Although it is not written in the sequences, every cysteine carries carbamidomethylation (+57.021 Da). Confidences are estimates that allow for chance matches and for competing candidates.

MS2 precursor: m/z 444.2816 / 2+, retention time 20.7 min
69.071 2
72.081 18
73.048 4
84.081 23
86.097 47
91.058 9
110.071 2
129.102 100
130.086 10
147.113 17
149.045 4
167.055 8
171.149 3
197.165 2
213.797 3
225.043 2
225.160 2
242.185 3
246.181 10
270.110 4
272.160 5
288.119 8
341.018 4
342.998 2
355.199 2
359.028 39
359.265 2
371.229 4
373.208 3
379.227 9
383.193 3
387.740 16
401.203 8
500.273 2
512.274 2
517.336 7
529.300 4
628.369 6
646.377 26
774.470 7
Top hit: IKESALVK
Estimated probability: 99%
PTMs: none
Chemical formula: C40H74N10O12
Calculated monoisotopic mass: 886.5488 Da
Precursor error: -0.1 ppm
Share of listed intensity explained: 78%
Bond coverage: 6 of 7
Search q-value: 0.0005
Protein's organism: Dreissena polymorpha
Observed mass: 886.549 Da
Order not shown by the fragments: S4-A5
Assigned peaks: 147.113 -> y1; 246.181 -> y2; 359.265 -> y3; 517.336 -> y5; 646.377 -> y6; 774.470 -> y7; 387.740 -> y7++; 242.185 -> b2; 371.229 -> b3; 529.300 -> b5; 129.102 -> y1-H2O; 130.086 -> y1-NH3; 628.369 -> y6-H2O; 379.227 -> y7-NH3++; 225.160 -> b2-NH3; 512.274 -> b5-NH3; 270.110 -> ESA-H2O internal; 272.160 -> SAL internal; 288.119 -> ESA internal; 401.203 -> ESAL internal; 72.081 -> Imm-V; 84.081 -> Imm-K-NH3; 86.097 -> Imm-L/I

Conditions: Sampled organism(s): Dreissena polymorpha. The enzyme used for digestion was trypsin. Measurements were performed with Q Exactive HF as the instrument.